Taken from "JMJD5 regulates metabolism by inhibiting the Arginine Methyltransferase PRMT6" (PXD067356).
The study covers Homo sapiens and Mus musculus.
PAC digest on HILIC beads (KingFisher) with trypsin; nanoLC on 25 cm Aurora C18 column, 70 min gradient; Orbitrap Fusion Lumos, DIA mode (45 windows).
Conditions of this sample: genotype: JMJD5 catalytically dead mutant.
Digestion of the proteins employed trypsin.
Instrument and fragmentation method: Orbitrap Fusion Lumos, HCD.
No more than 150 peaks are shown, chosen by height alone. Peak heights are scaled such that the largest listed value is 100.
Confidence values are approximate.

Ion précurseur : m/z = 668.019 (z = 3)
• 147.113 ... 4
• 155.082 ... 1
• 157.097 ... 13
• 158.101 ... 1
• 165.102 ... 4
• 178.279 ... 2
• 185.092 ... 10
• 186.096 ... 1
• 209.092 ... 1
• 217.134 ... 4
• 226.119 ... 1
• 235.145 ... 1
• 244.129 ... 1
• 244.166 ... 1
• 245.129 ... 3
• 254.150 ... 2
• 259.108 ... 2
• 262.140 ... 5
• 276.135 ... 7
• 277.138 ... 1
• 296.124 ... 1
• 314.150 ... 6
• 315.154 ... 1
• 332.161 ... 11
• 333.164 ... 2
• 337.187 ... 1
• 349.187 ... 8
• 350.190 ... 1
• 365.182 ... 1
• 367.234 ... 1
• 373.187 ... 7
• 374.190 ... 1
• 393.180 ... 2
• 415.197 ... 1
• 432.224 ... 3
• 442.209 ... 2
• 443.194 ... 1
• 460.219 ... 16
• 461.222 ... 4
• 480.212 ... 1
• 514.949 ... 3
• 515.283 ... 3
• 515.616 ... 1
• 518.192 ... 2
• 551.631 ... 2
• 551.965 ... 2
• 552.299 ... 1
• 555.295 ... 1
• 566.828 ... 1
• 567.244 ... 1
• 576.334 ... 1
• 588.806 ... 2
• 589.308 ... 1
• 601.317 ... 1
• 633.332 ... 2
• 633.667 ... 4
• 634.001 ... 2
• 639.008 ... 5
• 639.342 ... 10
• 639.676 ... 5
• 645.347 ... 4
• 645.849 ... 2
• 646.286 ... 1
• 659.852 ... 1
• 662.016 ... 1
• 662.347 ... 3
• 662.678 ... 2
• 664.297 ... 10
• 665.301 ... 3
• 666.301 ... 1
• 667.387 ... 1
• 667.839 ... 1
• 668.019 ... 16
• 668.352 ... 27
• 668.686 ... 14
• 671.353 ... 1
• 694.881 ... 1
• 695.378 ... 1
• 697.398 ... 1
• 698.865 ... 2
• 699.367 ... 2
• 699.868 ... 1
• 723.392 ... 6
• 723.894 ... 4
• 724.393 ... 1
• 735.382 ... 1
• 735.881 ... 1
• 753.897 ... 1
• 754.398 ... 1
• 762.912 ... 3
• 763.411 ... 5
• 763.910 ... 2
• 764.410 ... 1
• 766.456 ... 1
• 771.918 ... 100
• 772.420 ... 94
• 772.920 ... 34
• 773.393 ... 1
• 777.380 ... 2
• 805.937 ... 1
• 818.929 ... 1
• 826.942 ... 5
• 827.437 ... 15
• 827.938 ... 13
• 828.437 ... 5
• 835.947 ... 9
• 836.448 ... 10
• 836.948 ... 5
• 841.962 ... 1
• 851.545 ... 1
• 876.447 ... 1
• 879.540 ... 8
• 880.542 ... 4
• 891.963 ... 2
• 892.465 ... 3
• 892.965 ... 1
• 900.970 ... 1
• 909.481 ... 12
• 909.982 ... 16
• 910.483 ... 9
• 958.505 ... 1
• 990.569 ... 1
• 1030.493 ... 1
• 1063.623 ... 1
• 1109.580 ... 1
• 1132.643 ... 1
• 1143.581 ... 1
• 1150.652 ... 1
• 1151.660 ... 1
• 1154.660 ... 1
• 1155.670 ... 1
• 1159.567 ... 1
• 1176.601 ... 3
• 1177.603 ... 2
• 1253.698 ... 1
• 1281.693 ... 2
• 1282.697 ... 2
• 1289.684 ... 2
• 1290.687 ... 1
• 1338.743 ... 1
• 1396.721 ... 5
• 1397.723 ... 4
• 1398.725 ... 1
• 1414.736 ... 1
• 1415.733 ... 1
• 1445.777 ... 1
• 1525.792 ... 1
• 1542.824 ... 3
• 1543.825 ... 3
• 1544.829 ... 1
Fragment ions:
147.113  y1+
155.082  internal-PG
157.097  a2+
158.101  a2+ 13C
185.092  b2+
186.096  b2+ 13C
217.134  internal-PF-CO
226.119  internal-QP
244.129  y2-H2O+
245.129  internal-PF
254.150  internal-PGV
262.140  y2+
276.135  internal-FQ
277.138  internal-FQ 13C
314.150  b3-H2O+
315.154  b3-H2O+ 13C
332.161  b3+
333.164  b3+ 13C
367.234  internal-PGVL
373.187  internal-PFQ
374.190  internal-PFQ 13C
393.180  y3+
432.224  a4+
442.209  b4-H2O+
443.194  b4-NH3+
460.219  b4+
461.222  b4+ 13C
480.212  y4+
518.192  internal-PSSMD
555.295  b11-NH3++
567.244  y5+
588.806  y11++
589.308  y11++ 13C
639.008  y18+++
639.342  y18+++ 13C
639.676  y18+++ 13C2
645.347  y12++
645.849  y12++ 13C
646.286  y6-H2O+
662.016  p-H2O+++
662.347  p-NH3+++
662.678  p-NH3+++ 13C
664.297  y6+
665.301  y6+ 13C
666.301  y6+ 13C2
668.019  p+++
668.352  p+++ 13C
668.686  p+++ 13C2
694.881  y13++
695.378  y13++ 13C
723.392  y14++
723.894  y14++ 13C
724.393  y14++ 13C2
762.912  y15-H2O++
763.411  y15-NH3++
763.910  y15-NH3++ 13C
764.410  y15-NH3++ 13C2
771.918  y15++
772.420  y15++ 13C
772.920  y15++ 13C2
777.380  y7+
826.942  y16-H2O++
827.437  y16-NH3++
827.938  y16-NH3++ 13C
828.437  y16-NH3++ 13C2
835.947  y16++
836.448  y16++ 13C
836.948  y16++ 13C2
876.447  y8+
900.970  y17-NH3++
909.481  y17++
909.982  y17++ 13C
910.483  y17++ 13C2
1109.580  b11-NH3+
1159.567  y11-NH3+
1176.601  y11+
1177.603  y11+ 13C
1289.684  y12+
1290.687  y12+ 13C
1338.743  b13+
1445.777  y14+
1525.792  y15-NH3+
1542.824  y15+
1543.825  y15+ 13C
1544.829  y15+ 13C2
Leading candidate: SPFQPGVLGSRVLPSSMDK
ID confidence: 0.99
PTMs: none
Theoretical neutral mass: 2001.0353 Da
Matched intensity: 85%
Cleavages seen: 16 of 18
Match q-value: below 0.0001
Neutral mass: 2001.035 Da